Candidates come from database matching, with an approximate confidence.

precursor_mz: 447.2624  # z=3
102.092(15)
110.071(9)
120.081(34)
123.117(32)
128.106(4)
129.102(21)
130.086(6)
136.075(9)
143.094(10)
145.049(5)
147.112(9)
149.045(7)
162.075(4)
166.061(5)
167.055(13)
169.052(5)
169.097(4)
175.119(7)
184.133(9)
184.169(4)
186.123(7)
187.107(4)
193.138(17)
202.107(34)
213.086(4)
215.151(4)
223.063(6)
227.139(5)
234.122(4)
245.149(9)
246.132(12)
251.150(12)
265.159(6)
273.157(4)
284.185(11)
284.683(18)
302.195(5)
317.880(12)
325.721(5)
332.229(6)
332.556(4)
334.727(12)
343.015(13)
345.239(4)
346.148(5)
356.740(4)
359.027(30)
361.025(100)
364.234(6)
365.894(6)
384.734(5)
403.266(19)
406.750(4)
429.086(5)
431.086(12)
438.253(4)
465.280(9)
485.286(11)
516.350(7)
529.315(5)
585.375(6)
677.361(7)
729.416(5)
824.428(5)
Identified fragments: 120.08 Imm-F; 129.10 y1-18; 403.27 y4; 251.15 b2; 147.11 y1; 110.07 Imm-H; 465.28 b4; 516.35 y5; 677.36 b6; 130.09 y1-17; 364.23 b3; 332.23 y3; 824.43 b7; 438.25 y8^2+
Best match: IHLTPDFLAGKK
ID confidence: 99%
PTMs: none
Chemical formula: C63H102N16O16
Calculated monoisotopic mass: 1338.7660 Da
Explained intensity: 23%
Backbone bonds with an ion: 8 of 11
Precursor neutral mass: 1338.765 Da
Stretches of unproven order: I1-H2, P5-D6, G10-K11

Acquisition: The sample was obtained from Mus musculus. Conditions of this sample: strain: C57BL/6; material: jejunum enterocytes. The digest was prepared with trypsin. The technique used to fragment the peptides was HCD.